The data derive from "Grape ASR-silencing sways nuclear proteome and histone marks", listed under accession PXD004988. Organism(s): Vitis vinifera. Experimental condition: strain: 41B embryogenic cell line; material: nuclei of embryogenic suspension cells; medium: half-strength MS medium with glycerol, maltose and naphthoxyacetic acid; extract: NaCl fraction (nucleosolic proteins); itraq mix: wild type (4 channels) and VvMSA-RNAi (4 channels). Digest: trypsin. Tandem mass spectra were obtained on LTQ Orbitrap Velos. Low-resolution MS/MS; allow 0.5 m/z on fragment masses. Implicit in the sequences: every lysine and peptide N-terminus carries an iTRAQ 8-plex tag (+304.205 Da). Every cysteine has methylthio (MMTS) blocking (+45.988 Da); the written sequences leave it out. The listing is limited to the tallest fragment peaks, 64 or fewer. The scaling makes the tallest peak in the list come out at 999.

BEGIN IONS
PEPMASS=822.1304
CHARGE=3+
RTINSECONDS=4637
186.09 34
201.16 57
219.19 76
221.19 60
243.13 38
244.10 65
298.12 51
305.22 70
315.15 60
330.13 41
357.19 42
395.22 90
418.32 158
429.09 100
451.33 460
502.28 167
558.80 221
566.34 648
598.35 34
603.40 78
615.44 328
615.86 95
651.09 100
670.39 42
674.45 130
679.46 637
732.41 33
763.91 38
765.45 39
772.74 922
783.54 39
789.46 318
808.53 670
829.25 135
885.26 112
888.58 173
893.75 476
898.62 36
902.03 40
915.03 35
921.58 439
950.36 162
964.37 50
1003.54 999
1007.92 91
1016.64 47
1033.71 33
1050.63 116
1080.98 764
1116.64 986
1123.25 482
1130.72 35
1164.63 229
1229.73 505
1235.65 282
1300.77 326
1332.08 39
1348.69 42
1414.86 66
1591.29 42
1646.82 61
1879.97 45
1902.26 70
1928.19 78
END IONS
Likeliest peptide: INAADVDIIANELELDK (confidence 0.99)
Mods: only the fixed ones
Neutral mass: 2463.369 Da
What each peak is: y1 (451.33), y2 (566.34), y3 (679.46), y4 (808.53), y5 (921.58), y6 (1050.63), y7 (1164.63), y8 (1235.65), y9 (1348.69), b1 (418.32), b3 (603.40), b4 (674.45), b5 (789.46), b5^2 (395.22), b6 (888.58), b7 (1003.54), b7^2 (502.28), b8 (1116.64), b8^2 (558.80), b9 (1229.73), b9^2 (615.44), b10 (1300.77), b10^2 (651.09), b11 (1414.86), b12^2 (772.74), b13^2 (829.25), b14^2 (893.75), b15^2 (950.36), b16^2 (1007.92)